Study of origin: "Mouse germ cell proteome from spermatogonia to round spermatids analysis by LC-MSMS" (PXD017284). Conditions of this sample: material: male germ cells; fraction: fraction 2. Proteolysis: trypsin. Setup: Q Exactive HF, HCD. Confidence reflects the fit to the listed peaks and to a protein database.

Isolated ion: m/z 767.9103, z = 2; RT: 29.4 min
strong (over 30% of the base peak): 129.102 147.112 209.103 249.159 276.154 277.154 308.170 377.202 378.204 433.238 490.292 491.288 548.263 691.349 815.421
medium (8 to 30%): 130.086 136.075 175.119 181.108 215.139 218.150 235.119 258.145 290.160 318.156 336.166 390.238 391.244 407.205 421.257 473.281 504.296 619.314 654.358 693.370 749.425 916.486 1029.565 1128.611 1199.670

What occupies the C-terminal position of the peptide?
It is lysine (K).

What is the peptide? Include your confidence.
1. TPHAVLTPVAN(deam)SQAK (prob. 98%)

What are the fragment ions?
y1 +K 147.112; y2 +A 218.150; y4 +SQ 433.238; y5 +N(deam) 548.263; y6 +A 619.314; y8 +PV 815.421; y9 +T 916.486; y10 +L 1029.565; y11 +V 1128.611; y12 +A 1199.670; b3 +TPH 336.166; b4 +A 407.205; y1-H2O 129.102; y1-NH3 130.086; b3-H2O 318.156; a3 308.170; internal HAVL 421.257

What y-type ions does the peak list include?
y1, y2, y4, y5, y6, y8, y9, y10, y11 and y12.

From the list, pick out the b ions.
b3 and b4.

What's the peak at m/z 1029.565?
The identity of the m/z 1029.565 peak is y10: the last 10 residues (LTPVANSQAK), charge 1+.